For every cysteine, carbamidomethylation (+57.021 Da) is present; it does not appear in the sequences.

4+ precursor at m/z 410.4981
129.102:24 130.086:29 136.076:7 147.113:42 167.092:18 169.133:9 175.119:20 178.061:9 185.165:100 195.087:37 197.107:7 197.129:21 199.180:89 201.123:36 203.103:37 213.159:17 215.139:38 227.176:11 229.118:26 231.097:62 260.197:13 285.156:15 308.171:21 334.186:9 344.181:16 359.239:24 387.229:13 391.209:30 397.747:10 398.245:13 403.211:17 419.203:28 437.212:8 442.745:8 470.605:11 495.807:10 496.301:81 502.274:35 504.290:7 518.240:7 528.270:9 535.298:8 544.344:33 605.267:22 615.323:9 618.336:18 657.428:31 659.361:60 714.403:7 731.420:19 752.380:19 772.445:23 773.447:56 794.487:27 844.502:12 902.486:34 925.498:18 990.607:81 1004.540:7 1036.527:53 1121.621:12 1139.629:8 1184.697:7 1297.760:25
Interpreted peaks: y1 (147.113), y2 (260.197), y5 (544.344), y6 (657.428), y7 (794.487), y7(2+) (397.747), y9 (990.607), y9(2+) (495.807), y11 (1184.697), y12 (1297.760), b2 (213.159), y1-18 (129.102), y1-17 (130.086), a2 (185.165), internal-LGN (285.156), internal-LGH (308.171), internal-HPV (334.186), internal-GHPV (391.209), internal-ELGH (437.212), internal-PVHLG (504.290), internal-PVHLGN (618.336)
Sequence: LVELGHPVHLGNIIK (prob. 99%)
Modifications: none
Calculated mass: 1637.9617 Da
Explained intensity: 35%
Bonds covered: 9 of 14
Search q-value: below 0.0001
Organism: Sordaria macrospora
Neutral mass: 1637.963 Da
Probable co-eluting peptide: LITELYHAIR, charge 3, m/z 410.24; its peaks: y1 (175.119), b2 (227.176), y3 (359.239), y4 (496.301), y5 (659.361), y6 (772.445)

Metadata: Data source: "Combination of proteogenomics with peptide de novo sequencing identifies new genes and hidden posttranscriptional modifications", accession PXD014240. Sample organism: Sordaria macrospora. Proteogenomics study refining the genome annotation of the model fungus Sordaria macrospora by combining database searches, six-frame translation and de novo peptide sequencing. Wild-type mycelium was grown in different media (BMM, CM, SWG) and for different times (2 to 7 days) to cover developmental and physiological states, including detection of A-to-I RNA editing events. Conditions of this sample: strain: R19027 (wild type); genotype: wild type; genome: PRJNA391581; material: mycelium; time: 7 days; medium: BMM liquid medium; method: trypsin digestion, pH 8. Proteolysis: trypsin.